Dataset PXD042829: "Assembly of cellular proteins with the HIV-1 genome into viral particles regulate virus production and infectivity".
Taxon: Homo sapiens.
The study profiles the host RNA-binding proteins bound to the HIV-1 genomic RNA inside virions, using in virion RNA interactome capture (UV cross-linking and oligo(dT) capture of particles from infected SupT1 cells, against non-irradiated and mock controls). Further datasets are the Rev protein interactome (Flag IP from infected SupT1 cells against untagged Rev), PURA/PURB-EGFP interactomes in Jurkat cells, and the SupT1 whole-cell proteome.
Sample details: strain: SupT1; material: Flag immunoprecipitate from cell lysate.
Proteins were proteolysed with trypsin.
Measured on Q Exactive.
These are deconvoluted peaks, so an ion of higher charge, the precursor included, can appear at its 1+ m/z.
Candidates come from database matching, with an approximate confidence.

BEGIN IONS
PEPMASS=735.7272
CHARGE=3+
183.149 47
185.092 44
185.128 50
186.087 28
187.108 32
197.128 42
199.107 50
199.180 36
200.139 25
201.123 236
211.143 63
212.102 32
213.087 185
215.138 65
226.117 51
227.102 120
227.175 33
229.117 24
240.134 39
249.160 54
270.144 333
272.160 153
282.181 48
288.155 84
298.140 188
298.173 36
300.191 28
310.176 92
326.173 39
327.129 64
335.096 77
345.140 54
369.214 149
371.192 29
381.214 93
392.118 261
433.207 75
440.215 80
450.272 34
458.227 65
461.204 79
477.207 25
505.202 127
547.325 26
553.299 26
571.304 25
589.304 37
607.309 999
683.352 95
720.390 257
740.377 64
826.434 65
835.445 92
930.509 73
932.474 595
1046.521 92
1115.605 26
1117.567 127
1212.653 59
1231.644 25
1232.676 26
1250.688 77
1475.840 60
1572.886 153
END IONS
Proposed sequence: SLSVLSSSTIIANPDIPEAYK
Probability correct: 90%
Mods: none | Theoretical neutral mass: 2204.1576 Da | Error: +1.0 ppm | Bonds covered: 9 of 20 | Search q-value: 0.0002 | From protein: Replication protein A 70 kDa DNA-binding subunit (RPA1, P27694) | Position in protein: 390-410 | Protein's organism: Homo sapiens | Observed mass: 2204.160 Da
Annotated peaks: internal-IP-CO (183.149); internal-PD-CO (185.092); internal-IA (185.128); internal-AN (186.087); internal-SV (187.108); internal-TI-H2O (197.128); internal-PE-CO (199.107); internal-II-CO (199.180); b2 (201.123); internal-IP (211.143); internal-NP (212.102); internal-PD (213.087); internal-TI (215.138); internal-PE (227.102); internal-II (227.175); internal-DI (229.117); b3-H2O (270.144); internal-LSV-H2O (282.181); b3 (288.155); internal-PEA (298.140); internal-LSV (300.191); y2 (310.176); internal-PDI (326.173); internal-NPD (327.129); b4-H2O (369.214); y3 (381.214); internal-NPDI (440.215); y8-NH3++ (458.227); internal-PEAY (461.204); y5-H2O (589.304); y5 (607.309); y6 (720.390); y8 (932.474); y9 (1046.521); y10 (1117.567)